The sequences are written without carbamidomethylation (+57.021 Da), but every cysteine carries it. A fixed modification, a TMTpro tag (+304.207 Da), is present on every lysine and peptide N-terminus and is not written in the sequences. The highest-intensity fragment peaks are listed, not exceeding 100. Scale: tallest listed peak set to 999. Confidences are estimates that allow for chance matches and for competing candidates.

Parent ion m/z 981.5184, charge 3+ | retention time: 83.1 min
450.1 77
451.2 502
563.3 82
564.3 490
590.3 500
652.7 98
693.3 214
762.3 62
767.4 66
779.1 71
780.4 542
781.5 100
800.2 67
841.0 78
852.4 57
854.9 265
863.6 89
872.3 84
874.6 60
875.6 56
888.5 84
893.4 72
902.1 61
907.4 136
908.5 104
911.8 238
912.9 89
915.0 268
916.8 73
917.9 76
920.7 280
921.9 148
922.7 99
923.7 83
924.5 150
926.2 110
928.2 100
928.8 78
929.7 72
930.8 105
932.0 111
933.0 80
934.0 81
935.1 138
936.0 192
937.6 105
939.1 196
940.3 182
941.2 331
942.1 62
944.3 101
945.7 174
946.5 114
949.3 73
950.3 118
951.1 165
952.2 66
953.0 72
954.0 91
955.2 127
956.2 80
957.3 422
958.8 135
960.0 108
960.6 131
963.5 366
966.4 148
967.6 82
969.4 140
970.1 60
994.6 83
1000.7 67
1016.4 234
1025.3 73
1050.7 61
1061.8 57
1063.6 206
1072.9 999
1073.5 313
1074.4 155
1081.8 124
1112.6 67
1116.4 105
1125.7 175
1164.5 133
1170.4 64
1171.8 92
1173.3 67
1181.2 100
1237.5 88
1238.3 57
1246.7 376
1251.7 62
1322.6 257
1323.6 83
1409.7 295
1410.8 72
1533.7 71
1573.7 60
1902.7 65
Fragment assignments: y1 +K (451.2) | y2 +L (564.3) | y3 +E (693.3) | y4 +S (780.4) | y5 +L (893.4) | y6 +T (994.6) | y11 (1533.7) | y11++ (767.4) | b3 +GEV (590.3) | b7 (1063.6) | b8 +T (1164.5) | b9 +S (1251.7) | b10 +A (1322.6) | b11 +S (1409.7) | b19++ (1125.7) | b21++ +EL (1246.7) | b17-H2O++ (1016.4) | b18-H2O++ (1072.9) | b20-H2O++ (1181.2) | y4 iso1 (781.5) | b11 iso1 (1410.8)
Best hit: GEVP[Oxidation]CTVTSASPLEEATLSELK (prob. 90%)
Molecular formula: C114[13C]14H214N26[15N]4O45S | Calculated monoisotopic mass: 2941.5451 Da | Precursor error: -4.0 ppm | Protein match: ATP synthase peripheral stalk subunit OSCP, mitochondrial (ATP5PO, P48047) | Protein positions: 137-158 | Protein's organism: Homo sapiens | Residues the ladder does not order: G1-V3, P4-V7, P12-A16

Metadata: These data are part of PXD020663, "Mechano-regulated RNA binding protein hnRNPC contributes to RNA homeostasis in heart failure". organism=Homo sapiens. Proteolysis was carried out with trypsin. The fragmentation method was CID, and the measurements were made on Orbitrap Fusion Lumos. Fragment tolerance: 0.5 m/z.